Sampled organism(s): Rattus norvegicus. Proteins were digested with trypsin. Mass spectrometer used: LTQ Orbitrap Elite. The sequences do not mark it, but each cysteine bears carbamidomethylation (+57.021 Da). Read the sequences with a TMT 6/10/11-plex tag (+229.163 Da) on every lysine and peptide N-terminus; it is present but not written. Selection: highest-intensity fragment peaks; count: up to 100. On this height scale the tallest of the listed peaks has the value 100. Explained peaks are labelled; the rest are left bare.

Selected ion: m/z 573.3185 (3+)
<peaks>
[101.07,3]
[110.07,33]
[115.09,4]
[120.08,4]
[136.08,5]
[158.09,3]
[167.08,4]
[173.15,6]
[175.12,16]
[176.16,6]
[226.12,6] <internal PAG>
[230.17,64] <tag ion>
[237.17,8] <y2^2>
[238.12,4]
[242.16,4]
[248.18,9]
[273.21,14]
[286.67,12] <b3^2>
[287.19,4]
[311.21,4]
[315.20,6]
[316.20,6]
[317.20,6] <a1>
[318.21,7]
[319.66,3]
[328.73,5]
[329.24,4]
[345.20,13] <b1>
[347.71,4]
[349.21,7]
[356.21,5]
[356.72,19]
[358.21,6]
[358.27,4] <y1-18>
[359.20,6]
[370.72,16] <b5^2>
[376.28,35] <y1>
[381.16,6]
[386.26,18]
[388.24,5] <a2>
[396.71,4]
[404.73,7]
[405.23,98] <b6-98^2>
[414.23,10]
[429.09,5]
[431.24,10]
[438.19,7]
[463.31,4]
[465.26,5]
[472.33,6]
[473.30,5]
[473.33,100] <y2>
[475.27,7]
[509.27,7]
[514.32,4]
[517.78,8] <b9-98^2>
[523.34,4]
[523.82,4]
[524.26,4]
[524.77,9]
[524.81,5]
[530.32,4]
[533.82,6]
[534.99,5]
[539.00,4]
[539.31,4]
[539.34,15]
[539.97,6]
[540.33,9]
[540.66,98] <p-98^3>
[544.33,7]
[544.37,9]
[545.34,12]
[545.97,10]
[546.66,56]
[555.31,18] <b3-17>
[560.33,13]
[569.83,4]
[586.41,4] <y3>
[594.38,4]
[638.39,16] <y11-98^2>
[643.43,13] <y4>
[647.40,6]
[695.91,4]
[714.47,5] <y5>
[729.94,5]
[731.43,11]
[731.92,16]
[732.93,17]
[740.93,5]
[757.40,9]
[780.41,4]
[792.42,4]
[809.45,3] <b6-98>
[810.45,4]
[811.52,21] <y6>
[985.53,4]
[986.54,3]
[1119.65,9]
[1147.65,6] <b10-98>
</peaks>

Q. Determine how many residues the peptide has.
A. 12 amino acid residues.

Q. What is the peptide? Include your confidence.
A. DARPAS(+79.97)PAGIPK
Certainty: high
Other contenders: none

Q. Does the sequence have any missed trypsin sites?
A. The peptide contains none.

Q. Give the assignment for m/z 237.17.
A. m/z 237.17 = y2^2; the last 2 residues (PK), charge 2+.

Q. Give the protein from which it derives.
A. Tetratricopeptide repeat domain 9 (Ttc9, D3ZS76), residues 99 to 110.

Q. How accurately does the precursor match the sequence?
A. Theoretical m/z = 573.3183, thus error = +0.4 ppm.